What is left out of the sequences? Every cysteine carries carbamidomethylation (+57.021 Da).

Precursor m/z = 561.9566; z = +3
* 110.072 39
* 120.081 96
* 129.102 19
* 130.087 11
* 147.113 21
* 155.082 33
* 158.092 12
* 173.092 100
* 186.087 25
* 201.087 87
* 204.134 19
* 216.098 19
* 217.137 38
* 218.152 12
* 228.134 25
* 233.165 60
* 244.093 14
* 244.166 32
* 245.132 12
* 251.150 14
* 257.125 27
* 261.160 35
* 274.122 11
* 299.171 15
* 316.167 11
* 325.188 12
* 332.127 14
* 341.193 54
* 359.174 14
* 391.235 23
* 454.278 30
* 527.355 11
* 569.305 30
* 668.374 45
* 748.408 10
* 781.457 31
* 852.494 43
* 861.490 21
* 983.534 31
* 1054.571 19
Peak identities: {"147.113": "y1", "204.134": "y2", "341.193": "y3", "454.278": "y4", "569.305": "y5", "668.374": "y6", "781.457": "y7", "391.235": "y7^2", "852.494": "y8", "983.534": "y9", "1054.571": "y10", "201.087": "b2", "332.127": "b3", "129.102": "y1-H2O", "130.087": "y1-NH3", "173.092": "a2", "158.092": "int. NA-CO", "186.087": "int. NA", "217.137": "int. ML-CO", "228.134": "int. LN", "245.132": "int. ML", "251.150": "int. LH", "257.125": "int. NAA", "274.122": "int. AAM", "299.171": "int. LNA", "316.167": "int. MAI", "359.174": "int. MLN", "110.072": "Imm-H"}
Best candidate: AEMLNAAMAIVDLHGK (confidence 99%)
Elemental formula: C72H122N20O22S2
Theoretical neutral mass: 1682.8484 Da
Explained intensity: 70%
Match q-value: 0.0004
Neutral mass: 1682.848 Da
Order not fixed by the main ion series: A1-E2, L4-A6

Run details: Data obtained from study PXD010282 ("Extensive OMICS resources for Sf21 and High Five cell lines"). The study's record names Spodoptera frugiperda and Trichoplusia ni. Proteins were digested with trypsin. Where isotope peaks gave a fragment's charge, it was converted to its singly charged m/z.